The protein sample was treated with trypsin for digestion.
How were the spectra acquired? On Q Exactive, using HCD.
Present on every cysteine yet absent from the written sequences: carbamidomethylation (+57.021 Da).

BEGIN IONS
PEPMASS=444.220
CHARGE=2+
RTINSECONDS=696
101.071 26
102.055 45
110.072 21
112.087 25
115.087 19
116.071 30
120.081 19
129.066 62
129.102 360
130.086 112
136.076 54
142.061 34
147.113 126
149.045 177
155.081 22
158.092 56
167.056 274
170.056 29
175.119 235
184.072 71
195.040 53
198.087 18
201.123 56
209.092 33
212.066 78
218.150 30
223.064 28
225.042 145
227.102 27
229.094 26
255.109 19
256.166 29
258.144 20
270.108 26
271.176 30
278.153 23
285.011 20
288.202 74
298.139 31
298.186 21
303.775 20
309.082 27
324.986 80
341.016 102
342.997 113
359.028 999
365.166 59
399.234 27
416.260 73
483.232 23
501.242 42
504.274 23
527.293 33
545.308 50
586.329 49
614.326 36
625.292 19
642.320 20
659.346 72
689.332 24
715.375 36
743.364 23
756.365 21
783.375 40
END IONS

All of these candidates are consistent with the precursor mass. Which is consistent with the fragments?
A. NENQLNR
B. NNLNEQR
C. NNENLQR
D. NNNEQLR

D

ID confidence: 0.99
Ion assignments:
- 175.119: y1
- 212.066: b2-NH3
- 288.202: y2
- 416.260: y3
- 659.346: y5
- 158.092: y1-NH3
- 545.308: y4
- 102.055: E immonium
- 527.293: y4-H2O
- 271.176: y2-NH3
- 399.234: y3-NH3
- 229.094: b2
- 101.071: Q immonium
- 112.087: R-NH3 immonium
- 756.365: y6-NH3
- 642.320: y5-NH3